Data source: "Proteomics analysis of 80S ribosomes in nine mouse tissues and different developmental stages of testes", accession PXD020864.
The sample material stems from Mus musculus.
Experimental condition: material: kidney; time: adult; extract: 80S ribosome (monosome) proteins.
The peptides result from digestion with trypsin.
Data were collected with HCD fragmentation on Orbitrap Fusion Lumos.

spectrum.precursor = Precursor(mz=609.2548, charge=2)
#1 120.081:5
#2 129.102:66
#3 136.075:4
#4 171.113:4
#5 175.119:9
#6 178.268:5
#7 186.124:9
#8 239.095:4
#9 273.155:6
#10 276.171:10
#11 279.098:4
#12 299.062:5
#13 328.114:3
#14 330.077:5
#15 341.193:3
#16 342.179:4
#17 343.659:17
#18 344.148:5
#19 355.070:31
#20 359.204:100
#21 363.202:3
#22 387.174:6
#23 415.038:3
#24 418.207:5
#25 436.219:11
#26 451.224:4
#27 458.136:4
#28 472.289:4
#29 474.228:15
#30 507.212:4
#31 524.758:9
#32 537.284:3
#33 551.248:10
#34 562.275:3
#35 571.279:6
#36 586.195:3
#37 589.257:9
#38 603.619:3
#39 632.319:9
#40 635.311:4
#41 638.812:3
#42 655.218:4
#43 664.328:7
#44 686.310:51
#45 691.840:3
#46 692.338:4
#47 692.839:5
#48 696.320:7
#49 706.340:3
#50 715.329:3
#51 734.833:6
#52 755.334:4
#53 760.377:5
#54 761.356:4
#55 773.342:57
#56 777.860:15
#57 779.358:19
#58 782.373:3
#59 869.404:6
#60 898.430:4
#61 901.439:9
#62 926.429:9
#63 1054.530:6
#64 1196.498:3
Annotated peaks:
ion	m/z
y1	175.119
y3	359.204
y4	472.289
y5	632.319
y6	760.377
b3	330.077
b4	458.136
b5	586.195
y3-H2O	341.193
y3-NH3	342.179
Likeliest peptide: C(pyrocam)ADQQC(cam)IPSR [0.70]
Precursor neutral mass: 1216.495 Da